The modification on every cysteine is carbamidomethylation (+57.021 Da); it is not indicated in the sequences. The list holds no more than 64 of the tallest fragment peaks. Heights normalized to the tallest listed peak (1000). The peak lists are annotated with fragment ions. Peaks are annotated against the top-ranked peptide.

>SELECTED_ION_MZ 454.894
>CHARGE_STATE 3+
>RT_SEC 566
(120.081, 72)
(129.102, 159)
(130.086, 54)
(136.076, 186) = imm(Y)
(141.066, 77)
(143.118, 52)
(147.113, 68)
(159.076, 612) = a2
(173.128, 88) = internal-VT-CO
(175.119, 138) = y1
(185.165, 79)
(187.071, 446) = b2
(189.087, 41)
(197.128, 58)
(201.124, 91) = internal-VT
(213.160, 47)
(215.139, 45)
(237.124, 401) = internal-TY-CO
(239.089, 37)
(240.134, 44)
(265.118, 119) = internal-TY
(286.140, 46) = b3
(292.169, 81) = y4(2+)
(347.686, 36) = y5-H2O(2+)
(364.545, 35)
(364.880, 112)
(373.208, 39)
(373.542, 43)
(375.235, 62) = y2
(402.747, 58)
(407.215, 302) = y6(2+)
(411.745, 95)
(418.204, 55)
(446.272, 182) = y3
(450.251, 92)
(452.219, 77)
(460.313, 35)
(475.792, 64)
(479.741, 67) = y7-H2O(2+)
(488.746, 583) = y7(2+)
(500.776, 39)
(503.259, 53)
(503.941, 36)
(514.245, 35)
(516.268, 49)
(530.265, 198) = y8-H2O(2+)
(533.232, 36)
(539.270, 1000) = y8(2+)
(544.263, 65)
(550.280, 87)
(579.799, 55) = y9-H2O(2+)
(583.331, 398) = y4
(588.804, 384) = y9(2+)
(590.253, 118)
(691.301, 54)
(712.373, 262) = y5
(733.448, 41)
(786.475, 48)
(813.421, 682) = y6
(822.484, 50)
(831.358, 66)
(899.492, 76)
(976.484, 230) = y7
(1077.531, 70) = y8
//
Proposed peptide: DAVTYTEHAK(+72.02)R 75%
Precursor neutral mass: 1361.660 Da

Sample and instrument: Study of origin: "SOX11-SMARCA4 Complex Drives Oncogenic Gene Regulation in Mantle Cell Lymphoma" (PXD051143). The sample analysed here came from Homo sapiens. Digestion: trypsin. Run on Orbitrap Fusion Lumos, fragmented with HCD.